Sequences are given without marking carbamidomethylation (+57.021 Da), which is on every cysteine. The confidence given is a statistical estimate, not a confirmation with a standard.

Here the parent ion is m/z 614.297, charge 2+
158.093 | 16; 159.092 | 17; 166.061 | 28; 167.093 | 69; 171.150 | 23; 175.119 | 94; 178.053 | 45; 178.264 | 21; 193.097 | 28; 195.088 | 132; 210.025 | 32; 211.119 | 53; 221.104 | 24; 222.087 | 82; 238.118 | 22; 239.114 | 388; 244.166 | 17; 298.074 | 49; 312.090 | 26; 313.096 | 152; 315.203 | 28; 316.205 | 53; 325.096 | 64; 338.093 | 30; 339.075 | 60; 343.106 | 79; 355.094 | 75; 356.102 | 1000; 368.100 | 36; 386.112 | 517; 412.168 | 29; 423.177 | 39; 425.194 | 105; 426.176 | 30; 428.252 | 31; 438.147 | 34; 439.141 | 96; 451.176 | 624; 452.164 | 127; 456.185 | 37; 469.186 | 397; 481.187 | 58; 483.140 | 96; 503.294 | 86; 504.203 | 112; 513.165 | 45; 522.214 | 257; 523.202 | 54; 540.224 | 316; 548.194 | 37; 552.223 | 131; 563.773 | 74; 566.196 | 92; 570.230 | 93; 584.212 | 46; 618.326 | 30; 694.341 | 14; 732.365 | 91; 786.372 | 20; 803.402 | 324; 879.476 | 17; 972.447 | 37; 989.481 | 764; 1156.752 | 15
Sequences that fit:
  THWANDTVQR	99%
Modifications: none
Elemental formula: C52H78N18O17
Matched intensity: 28%
Species: Mus musculus
Peak labels:
y1-NH3 158.093
imm(W) 159.092
y1 175.119
a2 211.119
b2-H2O 221.104
b2 239.114
b3 425.194
y4 503.294
y9²⁺ 563.773
y5 618.326
y6 732.365
y7-NH3 786.372
y7 803.402
y8-NH3 972.447
y8 989.481

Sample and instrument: Species: Mus musculus. Mouse spermatogonial stem cells were differentiated in vitro for 48 h by co-culture with testicular somatic cells, and lysates were used for pull-down with biotinylated histone H3 peptides. Unmodified H3, H3K9me2 and H3S10ph peptide baits (three replicates each) were compared to identify modification-specific binding proteins. Digestion protease: trypsin. Instrument used: Orbitrap Fusion Lumos. Fragment peaks have been charge-reduced to 1+ wherever their charge could be determined.